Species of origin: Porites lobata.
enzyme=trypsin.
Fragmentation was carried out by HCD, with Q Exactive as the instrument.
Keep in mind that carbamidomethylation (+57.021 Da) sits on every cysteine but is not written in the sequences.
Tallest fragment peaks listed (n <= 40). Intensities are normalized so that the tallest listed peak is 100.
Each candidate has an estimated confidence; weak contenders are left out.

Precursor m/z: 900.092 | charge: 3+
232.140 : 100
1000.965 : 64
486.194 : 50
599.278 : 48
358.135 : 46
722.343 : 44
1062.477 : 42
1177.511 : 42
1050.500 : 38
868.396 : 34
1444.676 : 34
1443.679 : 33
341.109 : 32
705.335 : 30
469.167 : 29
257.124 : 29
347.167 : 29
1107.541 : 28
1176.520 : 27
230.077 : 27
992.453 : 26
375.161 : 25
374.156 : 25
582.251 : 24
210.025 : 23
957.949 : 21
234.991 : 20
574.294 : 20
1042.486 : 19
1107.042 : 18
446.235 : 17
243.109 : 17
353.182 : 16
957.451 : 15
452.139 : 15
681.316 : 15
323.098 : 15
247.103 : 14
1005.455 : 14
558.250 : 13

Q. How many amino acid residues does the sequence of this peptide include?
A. The peptide has 24 residues.

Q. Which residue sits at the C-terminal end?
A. Arginine [R].

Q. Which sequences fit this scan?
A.
* DNQQLVSLNQDGPINGHYMQVDGR [0.99]

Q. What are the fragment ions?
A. 232.140 [y2]; 347.167 [y3]; 446.235 [y4]; 574.294 [y5]; 705.335 [y6]; 868.396 [y7]; 1005.455 [y8]; 1062.477 [y9]; 1176.520 [y10]; 1443.679 [y13]; 722.343 [y13^2+]; 957.451 [y17^2+]; 1000.965 [y18^2+]; 1050.500 [y19^2+]; 1107.042 [y20^2+]; 230.077 [b2]; 358.135 [b3]; 486.194 [b4]; 599.278 [b5]; 992.453 [y18-NH3^2+]; 341.109 [b3-NH3]; 469.167 [b4-NH3]; 582.251 [b5-NH3]; 681.316 [b6-NH3]; 243.109 [int. NQ]; 257.124 [int. QQ]; 957.949 [y17^2+ iso1]; 1107.541 [y20^2+ iso1]; 1444.676 [y13 iso1]

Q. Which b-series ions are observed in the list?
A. b2, b3, b4 and b5.

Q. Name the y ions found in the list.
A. y2, y3, y4, y5, y6, y7, y8, y9, y10, y13, y17, y18, y19 and y20.

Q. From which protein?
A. Uncharacterized protein (PLOB_00022186, A0ABN8NPY2), residues 21 to 44.

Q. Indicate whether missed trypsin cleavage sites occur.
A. There are none.